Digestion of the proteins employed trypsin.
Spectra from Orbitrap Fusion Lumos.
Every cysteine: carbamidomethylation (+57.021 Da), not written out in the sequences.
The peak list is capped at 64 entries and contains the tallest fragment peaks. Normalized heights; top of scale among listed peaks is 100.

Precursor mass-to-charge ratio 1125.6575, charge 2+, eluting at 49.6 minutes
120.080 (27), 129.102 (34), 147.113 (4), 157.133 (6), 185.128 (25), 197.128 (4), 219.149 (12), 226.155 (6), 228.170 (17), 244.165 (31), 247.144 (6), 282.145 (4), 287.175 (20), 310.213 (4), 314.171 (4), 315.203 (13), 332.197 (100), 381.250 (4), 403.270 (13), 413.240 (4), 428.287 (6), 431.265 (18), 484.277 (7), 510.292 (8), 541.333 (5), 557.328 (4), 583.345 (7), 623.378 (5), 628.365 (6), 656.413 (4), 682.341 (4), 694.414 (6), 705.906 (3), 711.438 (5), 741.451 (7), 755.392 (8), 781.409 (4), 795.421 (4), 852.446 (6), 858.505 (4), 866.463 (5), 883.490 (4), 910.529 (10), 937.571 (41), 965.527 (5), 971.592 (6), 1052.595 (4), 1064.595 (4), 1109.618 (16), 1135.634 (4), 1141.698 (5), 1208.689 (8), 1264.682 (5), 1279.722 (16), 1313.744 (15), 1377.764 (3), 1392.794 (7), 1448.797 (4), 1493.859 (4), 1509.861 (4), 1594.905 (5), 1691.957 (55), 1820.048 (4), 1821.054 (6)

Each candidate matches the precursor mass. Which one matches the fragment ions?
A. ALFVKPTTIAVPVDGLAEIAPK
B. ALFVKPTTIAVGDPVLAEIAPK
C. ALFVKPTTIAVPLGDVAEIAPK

Option B: ALFVKPTTIAVGDPVLAEIAPK.

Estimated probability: 99%
Marked peaks: 120.080 imm. F | 129.102 y1-H2O | 147.113 y1 | 157.133 a2 | 185.128 b2 | 197.128 PV internal | 219.149 FV-CO internal | 226.155 y2-H2O | 228.170 VK internal | 244.165 y2 | 247.144 FV internal | 310.213 PVL internal | 314.171 LAE internal | 315.203 y3 | 332.197 b3 | 381.250 PVLA internal | 403.270 a4 | 413.240 PTTI internal | 428.287 y4 | 431.265 b4 | 484.277 PTTIA internal | 510.292 PVLAE internal | 557.328 y5 | 583.345 PTTIAV internal | 623.378 PVLAEI internal | 628.365 y6 | 656.413 b6 | 705.906 b14++ | 741.451 y7 | 858.505 b8 | 910.529 y18++ | 937.571 y9 | 971.592 b9 | 1052.595 y10 | 1109.618 y11 | 1141.698 b11 | 1208.689 y12 | 1279.722 y13 | 1313.744 b13 | 1493.859 y15 | 1509.861 b15 | 1594.905 y16 | 1691.957 y17 | 1820.048 y18 | 1821.054 y18 M+1